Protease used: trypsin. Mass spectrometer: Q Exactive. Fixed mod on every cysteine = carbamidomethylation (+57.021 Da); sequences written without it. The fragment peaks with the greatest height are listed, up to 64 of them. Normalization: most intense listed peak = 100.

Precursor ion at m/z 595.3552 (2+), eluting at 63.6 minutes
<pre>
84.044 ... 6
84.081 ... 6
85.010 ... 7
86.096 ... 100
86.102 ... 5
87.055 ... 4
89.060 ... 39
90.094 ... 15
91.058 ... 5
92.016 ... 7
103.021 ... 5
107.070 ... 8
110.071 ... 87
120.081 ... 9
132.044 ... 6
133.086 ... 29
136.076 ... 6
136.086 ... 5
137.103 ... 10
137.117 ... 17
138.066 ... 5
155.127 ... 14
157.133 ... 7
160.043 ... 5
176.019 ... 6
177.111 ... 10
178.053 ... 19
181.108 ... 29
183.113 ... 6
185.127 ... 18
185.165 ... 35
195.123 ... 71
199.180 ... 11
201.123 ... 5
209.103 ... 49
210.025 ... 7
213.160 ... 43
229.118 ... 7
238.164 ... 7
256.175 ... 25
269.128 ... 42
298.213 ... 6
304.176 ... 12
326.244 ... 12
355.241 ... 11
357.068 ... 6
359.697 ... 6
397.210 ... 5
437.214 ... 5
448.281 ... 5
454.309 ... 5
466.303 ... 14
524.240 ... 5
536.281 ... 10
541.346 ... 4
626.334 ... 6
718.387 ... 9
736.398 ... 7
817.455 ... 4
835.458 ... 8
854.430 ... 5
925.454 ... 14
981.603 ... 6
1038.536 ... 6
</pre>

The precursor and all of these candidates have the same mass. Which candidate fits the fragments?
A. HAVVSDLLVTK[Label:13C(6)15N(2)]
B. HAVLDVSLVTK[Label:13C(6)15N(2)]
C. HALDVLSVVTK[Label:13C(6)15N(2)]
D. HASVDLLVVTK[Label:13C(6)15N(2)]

Chosen: C (HALDVLSVVTK[Label:13C(6)15N(2)]). How many b and y ions does each candidate match? 6 for A, 7 for B, 11 for C and 8 for D.

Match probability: 99%
Fragment matches: {"86.10": "Imm-L/I", "110.07": "Imm-H", "209.10": "b2", "213.16": "int(VL)", "185.17": "int(VL-28)", "181.11": "a2", "256.18": "y2", "185.13": "int(AL)", "137.12": "y1-18", "155.13": "y1", "304.18": "b3-18", "355.24": "y3", "536.28": "b5", "718.39": "b7-18", "835.46": "b8", "736.40": "b7", "229.12": "int(LD)", "238.16": "y2-18", "157.13": "int(AL-28)", "359.70": "b7-18(2+)", "183.11": "int(LS-18)", "981.60": "y9", "437.21": "b4", "454.31": "y4", "201.12": "int(LS)", "541.35": "y5", "817.46": "b8-18"}